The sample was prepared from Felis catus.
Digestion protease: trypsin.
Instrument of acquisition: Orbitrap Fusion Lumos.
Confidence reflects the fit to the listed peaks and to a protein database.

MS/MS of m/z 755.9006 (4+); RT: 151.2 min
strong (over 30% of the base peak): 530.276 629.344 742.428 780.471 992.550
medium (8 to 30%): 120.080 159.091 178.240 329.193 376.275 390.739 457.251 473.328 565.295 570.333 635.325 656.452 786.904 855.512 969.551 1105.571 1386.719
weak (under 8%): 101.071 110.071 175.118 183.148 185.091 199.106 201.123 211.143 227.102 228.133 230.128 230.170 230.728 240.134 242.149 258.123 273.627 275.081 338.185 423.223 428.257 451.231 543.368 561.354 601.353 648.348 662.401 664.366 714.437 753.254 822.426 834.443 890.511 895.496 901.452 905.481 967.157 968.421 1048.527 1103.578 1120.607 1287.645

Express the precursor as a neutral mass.
First m/z − 1.00728, then × 4: 3019.573 Da.

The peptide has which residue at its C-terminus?
That is arginine (R).

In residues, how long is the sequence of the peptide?
Length: 27 residues.

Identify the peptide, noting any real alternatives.
[TMT6plex]-GGADVIINC[Carbamidomethyl]TGVWAGSLQPDPLLQPGR [0.99]

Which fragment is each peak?
y7 780.471; b6 742.428; b5 629.344; y9 992.550; b4 530.276; b7 855.512; y3 329.193; immonium W 159.091; y5 570.333; b8 969.551; y7^2+ 390.739; y4 457.251; b12 1386.719; y10 1120.607; y10-17 1103.578; y8 895.496; intact tag 230.170; b11 1287.645; internal PL 211.143; y1 175.118; a6 714.437; internal NC[Carbamidomethyl] 275.081; immonium Q 101.071; internal WA 258.123; a5 601.353; internal LQ 242.149; internal PDPL 423.223; internal PL-28 183.148; internal PDPLLQ 664.366; internal IN 228.133; internal WA-28 230.128; internal SL 201.123
Probably mixed in: [TMT6plex]-LTVLPPELGNLDLTGQK[TMT6plex]/3 at m/z 756.12, with y1 376.275; b3 543.368; y3 561.354; b4 656.452; y4 662.401; y6 890.511